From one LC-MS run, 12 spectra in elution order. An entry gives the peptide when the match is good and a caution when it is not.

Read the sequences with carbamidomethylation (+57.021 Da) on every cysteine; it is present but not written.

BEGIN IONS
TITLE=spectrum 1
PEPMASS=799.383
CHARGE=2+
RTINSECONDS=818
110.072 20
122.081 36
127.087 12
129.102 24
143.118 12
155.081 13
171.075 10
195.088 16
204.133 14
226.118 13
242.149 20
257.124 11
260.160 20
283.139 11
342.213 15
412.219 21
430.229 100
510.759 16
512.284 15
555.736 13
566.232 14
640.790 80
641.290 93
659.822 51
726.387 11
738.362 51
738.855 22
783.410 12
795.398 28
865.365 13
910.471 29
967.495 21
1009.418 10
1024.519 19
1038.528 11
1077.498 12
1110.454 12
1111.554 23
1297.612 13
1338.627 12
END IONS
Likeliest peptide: GDKGESGPSGPAGPTGAR
Probability: 0.90
Chemical formula: C64H104N22O26 | Bonds covered: 6 of 17
Annotated peaks: 283.139: b3-H2O | 640.790: y15-NH3^2 | 641.290: y15-NH3^2 iso1 | 726.387: y8 | 783.410: y9 | 967.495: y11 | 1024.519: y12 | 1111.554: y13 | 1297.612: y15

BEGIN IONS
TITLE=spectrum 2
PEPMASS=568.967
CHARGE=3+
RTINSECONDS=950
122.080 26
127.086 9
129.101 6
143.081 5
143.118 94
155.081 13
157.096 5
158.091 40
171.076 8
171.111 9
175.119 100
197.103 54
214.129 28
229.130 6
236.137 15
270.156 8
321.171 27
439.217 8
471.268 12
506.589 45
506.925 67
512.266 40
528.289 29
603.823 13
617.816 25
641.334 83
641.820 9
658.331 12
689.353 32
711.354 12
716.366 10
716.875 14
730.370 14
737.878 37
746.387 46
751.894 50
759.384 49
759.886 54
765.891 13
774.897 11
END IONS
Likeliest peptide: GLPGERGRP(+15.99)GAP(+15.99)GPAGAR
Probability: 0.15
Other candidates: GLP(+15.99)GERGRPGAP(+15.99)GPAGAR [0.15]
Same sequence; the site is what is uncertain.
Annotated peaks for the leading candidate: 127.086: internal PG-CO | 143.081: internal P(+15.99)G-CO | 143.118: a2 | 155.081: internal PG | 158.091: y1-NH3 | 171.076: internal P(+15.99)G | 171.111: b2 | 175.119: y1 | 214.129: internal RG | 229.130: y2-NH3 | 236.137: y5^2 | 270.156: internal RP(+15.99) | 321.171: y7^2 | 471.268: y5 | 512.266: y16^3 | 528.289: y6 | 617.816: b13^2 | 641.334: y7 | 730.370: b16^2 | 759.384: y16-NH3^2 | 759.886: y16-NH3^2 iso1 | 765.891: b17^2

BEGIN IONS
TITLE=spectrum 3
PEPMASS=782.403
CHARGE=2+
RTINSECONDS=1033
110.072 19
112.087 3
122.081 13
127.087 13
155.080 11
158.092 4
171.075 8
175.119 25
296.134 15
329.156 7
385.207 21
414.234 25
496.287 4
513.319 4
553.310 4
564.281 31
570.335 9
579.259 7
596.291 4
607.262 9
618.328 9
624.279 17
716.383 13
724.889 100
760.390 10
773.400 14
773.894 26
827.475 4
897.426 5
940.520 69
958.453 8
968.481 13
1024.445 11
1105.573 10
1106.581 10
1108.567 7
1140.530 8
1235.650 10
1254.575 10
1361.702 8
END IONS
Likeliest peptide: DGRTGHP(+15.99)GTVGPAGIR
Probability: 0.40
Annotated peaks: 110.072: imm. H | 112.087: imm. R-NH3 | 127.087: internal GP-CO | 155.080: internal GP | 158.092: y1-NH3 | 171.075: internal P(+15.99)G | 175.119: y1 | 296.134: internal TGH | 329.156: b3 | 496.287: y5-NH3 | 513.319: y5 | 553.310: y6-NH3 | 570.335: y6 | 596.291: a6 | 607.262: b6-NH3 | 618.328: y13^2 | 624.279: b6 | 716.383: y15-NH3^2 | 724.889: y15^2 | 773.400: precursor-H2O^2 | 773.894: precursor-NH3^2 | 827.475: y9 | 940.520: y10 | 1235.650: y13

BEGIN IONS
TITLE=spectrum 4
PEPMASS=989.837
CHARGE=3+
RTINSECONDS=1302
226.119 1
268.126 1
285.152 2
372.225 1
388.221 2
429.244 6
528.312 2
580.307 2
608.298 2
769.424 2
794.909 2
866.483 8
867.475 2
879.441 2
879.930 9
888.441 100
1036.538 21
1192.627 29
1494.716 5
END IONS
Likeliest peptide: none found

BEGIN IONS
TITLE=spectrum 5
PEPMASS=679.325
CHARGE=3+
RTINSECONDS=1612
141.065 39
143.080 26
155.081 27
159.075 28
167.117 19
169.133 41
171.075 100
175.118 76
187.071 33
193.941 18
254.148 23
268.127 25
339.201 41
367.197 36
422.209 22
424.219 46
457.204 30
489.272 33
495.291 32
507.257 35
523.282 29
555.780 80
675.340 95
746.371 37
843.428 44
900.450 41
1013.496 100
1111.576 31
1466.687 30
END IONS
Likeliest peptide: GEP(+15.99)GP(+15.99)TGIQGPP(+15.99)GPAGEEGKR
Probability: 0.35
Annotated peaks: 143.080: internal P(+15.99)G-CO | 155.081: internal GP | 159.075: a2 | 171.075: internal P(+15.99)G | 175.118: y1 | 187.071: b2 | 268.127: internal GPP(+15.99) | 489.272: y4 | 507.257: y10^2 | 555.780: y11^2 | 675.340: y6 | 746.371: y7 | 843.428: y8 | 900.450: y9 | 1013.496: y10

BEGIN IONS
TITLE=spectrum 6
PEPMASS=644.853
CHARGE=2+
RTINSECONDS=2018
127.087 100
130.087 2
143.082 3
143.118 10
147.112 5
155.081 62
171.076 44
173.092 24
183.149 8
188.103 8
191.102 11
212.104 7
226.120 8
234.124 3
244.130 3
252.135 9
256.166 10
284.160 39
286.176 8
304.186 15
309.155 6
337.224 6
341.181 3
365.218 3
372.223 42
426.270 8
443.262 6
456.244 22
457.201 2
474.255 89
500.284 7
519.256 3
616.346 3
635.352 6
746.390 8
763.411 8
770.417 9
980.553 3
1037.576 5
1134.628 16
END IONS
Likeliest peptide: GPPGPIGNVGAPGAK
Probability: 0.99
Chemical formula: C57H93N17O17 | Bonds covered: 9 of 14
Annotated peaks: 127.087: a2 | 130.087: y1-NH3 | 147.112: y1 | 155.081: b2 | 226.120: internal GAP | 234.124: b3-H2O | 252.135: b3 | 309.155: b4 | 365.218: internal PGPI | 372.223: y4 | 443.262: y5 | 500.284: y6 | 616.346: y14^2 | 770.417: y9 | 980.553: y11 | 1037.576: y12 | 1134.628: y13

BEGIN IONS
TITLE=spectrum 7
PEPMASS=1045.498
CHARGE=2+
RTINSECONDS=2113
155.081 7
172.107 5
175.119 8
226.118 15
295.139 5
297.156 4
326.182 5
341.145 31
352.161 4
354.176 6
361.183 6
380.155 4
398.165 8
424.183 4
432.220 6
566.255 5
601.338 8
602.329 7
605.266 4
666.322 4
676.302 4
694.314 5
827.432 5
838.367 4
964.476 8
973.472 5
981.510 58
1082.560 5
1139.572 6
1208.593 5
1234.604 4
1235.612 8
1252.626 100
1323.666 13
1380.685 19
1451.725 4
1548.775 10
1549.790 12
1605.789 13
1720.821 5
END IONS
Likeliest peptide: GSPGADGPAGAPGTPGPQGISGQ(+0.98)R
Probability: 0.85
Chemical formula: C86H136N28O33 | Bonds covered: 10 of 23
Annotated peaks: 155.081: internal PG | 175.119: y1 | 226.118: internal PQ | 297.156: internal PAGA | 341.145: internal PGAD | 352.161: b5-H2O | 361.183: y3 | 398.165: internal PGADG | 838.367: b11 | 973.472: y22^2 | 1252.626: y13 | 1323.666: y14 | 1380.685: y15 | 1451.725: y16 | 1548.775: y17 | 1549.790: y17 iso1 | 1605.789: y18 | 1720.821: y19

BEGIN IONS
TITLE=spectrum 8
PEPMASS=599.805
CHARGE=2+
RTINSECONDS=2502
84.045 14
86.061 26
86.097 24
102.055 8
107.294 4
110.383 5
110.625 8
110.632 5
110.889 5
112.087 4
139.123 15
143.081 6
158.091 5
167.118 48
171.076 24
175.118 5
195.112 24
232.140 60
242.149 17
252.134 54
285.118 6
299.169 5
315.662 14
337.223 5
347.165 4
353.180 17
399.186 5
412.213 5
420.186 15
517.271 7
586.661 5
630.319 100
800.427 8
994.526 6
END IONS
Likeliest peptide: EGP(+15.99)VGIP(+15.99)GIDGR
Probability: 0.35
Other candidates: EGP(+15.99)VGLP(+15.99)GIDGR [0.35]
Leucine and isoleucine cannot be told apart here.
Annotated peaks for the leading candidate: 84.045: imm. E-H2O | 86.097: imm. L/I | 102.055: a1 | 112.087: imm. R-NH3 | 143.081: internal GP(+15.99)-CO | 158.091: y1-NH3 | 171.076: internal GP(+15.99) | 175.118: y1 | 232.140: y2 | 315.662: y6^2 | 347.165: y3 | 399.186: b4 | 517.271: y5 | 630.319: y6 | 800.427: y8 | 994.526: y10-H2O

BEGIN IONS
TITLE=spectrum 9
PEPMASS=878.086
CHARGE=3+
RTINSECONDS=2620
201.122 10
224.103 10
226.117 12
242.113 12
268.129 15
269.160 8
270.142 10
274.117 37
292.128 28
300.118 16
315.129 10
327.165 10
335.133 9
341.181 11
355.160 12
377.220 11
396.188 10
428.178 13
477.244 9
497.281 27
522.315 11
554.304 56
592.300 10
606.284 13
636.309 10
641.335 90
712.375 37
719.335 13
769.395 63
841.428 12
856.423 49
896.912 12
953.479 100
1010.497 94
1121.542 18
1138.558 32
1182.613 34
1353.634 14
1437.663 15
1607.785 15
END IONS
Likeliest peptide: GFSGIQ(+0.98)GPPGAPGSPGEQGPSGASGPAGPR
Probability: 0.65
Other candidates: GFSGIQGPPGAPGSPGEQGPSGASGPAGPR picked at isotope +1 [0.25]
Either deamidation, or the instrument picked a heavier isotope.
Annotated peaks for the leading candidate: 224.103: internal PGS-H2O | 226.117: internal PGA | 242.113: internal PGS | 274.117: b3-H2O | 292.128: b3 | 315.129: internal GEQ | 396.188: internal PGSPG | 477.244: y11^2 | 497.281: y5 | 554.304: y6 | 641.335: y7 | 712.375: y8 | 769.395: y9 | 856.423: y10 | 953.479: y11 | 1010.497: y12 | 1121.542: y13-NH3 | 1138.558: y13

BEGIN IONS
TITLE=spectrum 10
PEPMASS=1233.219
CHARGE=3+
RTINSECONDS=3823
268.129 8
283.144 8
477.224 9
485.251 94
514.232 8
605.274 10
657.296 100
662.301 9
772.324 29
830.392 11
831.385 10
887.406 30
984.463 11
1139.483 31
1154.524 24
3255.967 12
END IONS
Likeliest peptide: GPQGHQGPAGPP(+15.99)GPP(+15.99)GPPGPPGVSGGGYDFGYDGDFYR
Probability: 0.10
Other candidates: GPQGHQGPAGPP(+15.99)GPPGPP(+15.99)GPPGVSGGGYDFGYDGDFYR [0.10]; GPQGHQGPAGPP(+15.99)GPPGPPGPP(+15.99)GVSGGGYDFGYDGDFYR [0.10]
Same sequence; the site is what is uncertain.
Annotated peaks for the leading candidate: 268.129: internal GPP(+15.99) | 283.144: b3 | 477.224: b5 | 485.251: y3 | 605.274: b6 | 657.296: y5 | 662.301: b7 | 772.324: y6 | 830.392: b9 | 887.406: b10 | 984.463: b11 | 1139.483: y9 | 1154.524: b13

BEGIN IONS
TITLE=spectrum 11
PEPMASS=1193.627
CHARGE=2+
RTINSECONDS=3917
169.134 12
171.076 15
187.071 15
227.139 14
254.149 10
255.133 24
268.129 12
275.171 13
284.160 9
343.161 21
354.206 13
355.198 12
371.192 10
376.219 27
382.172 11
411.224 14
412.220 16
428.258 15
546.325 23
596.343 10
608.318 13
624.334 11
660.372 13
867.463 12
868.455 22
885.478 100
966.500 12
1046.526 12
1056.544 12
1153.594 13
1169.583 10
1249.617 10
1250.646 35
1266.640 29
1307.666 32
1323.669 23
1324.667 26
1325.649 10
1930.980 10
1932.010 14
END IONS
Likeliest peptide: GEVGLPGLSGPVGPP(+15.99)GNPGANGLTGAK
Probability: 0.25
Other candidates: GEVGLP(+15.99)GLSGPVGPPGNPGANGLTGAK [0.10]
Same sequence; the site is what is uncertain.
Annotated peaks for the leading candidate: 171.076: internal P(+15.99)G | 187.071: b2 | 254.149: internal GPV | 268.129: b3-H2O | 275.171: y3 | 343.161: b4 | 355.198: internal PGLS | 376.219: y4 | 382.172: internal PP(+15.99)GN | 412.220: internal PGLSG | 546.325: y6 | 660.372: y7 | 867.463: b10 | 868.455: y10-NH3 | 885.478: y10 | 1056.544: y12 | 1169.583: y13 | 1249.617: y14-NH3 | 1266.640: y14 | 1323.669: y15 | 1324.667: y15 iso1

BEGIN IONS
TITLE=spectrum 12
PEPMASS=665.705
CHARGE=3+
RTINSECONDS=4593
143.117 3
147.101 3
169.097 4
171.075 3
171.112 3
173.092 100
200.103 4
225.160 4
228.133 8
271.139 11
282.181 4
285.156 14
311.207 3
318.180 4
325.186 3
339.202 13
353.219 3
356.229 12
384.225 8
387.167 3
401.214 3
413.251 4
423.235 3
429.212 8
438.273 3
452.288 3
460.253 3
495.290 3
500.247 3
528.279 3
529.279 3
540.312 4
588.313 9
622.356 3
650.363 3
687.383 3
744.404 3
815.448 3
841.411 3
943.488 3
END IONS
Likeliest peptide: AAQFGLVGAAGLGGLGVGGLGVPG
Probability: 0.90
Chemical formula: C90H147N25O26 | Bonds covered: 6 of 23
Annotated peaks: 143.117: internal GL-CO | 171.112: internal GL | 173.092: y2 | 200.103: internal AQ | 228.133: internal VGA | 271.139: b3 | 285.156: internal GLGG | 318.180: internal FGL | 588.313: b6 | 687.383: b7 | 744.404: b8 | 815.448: b9

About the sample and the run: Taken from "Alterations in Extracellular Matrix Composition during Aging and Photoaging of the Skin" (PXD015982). The study examines how intrinsic aging and photoaging change the proteomic composition of the human dermal extracellular matrix. Skin from six donors in two groups (likely young and aged) was sampled at the hip, the inner arm (sun-protected) and the forearm (sun-exposed). Each sample was split into sequential cellular, soluble ECM and insoluble ECM fractions, which were analysed separately. Enzyme: trypsin. Spectrometer: LTQ Orbitrap Velos.